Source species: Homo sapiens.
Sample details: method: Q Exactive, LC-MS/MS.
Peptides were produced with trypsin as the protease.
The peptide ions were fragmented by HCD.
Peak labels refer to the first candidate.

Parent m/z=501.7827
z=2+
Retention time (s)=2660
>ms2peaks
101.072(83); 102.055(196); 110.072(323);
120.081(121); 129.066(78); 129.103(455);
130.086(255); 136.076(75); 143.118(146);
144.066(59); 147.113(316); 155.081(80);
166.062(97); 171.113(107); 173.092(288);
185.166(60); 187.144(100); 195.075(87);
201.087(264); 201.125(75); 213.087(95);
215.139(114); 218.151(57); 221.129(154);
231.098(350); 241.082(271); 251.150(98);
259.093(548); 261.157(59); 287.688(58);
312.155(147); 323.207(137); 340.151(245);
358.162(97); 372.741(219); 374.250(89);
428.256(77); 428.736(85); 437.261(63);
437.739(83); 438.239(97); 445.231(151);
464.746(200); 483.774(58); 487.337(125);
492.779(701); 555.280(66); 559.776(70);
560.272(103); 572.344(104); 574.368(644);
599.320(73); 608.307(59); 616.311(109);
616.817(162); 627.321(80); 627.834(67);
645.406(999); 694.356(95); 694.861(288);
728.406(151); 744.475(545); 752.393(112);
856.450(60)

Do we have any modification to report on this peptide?
The answer is no.

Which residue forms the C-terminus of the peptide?
Residue: lysine (K).

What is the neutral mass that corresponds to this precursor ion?
1001.551 Da, where the mass equals 2 times (m/z − 1.00728).

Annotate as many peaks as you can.
102.055: a1, 129.103: y1-H2O, 130.086: y1-NH3, 143.118: internal VA-CO, 147.113: y1, 171.113: internal VA, 201.125: y2-NH3, 218.151: y2, 231.098: a2, 241.082: b2-H2O, 259.093: b2, 287.688: y5(2+), 323.207: y6(2+), 340.151: b3-H2O, 358.162: b3, 372.741: y7(2+), 374.250: y3, 428.256: y8-H2O(2+), 428.736: b8(2+), 437.261: y8(2+), 487.337: y4, 492.779: parent-H2O(2+), 574.368: y5, 645.406: y6, 744.475: y7, 856.450: b8

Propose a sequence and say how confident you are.
EEVASLRAK
Match confidence: 0.99
Alternatives: none in contention

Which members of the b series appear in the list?
b2, b3 and b8.

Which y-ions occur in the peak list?
y1, y2, y3, y4, y5, y6, y7 and y8.

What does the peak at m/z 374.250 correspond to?
For m/z 374.250, the assignment is y3: the last 3 residues (RAK), charge 1+.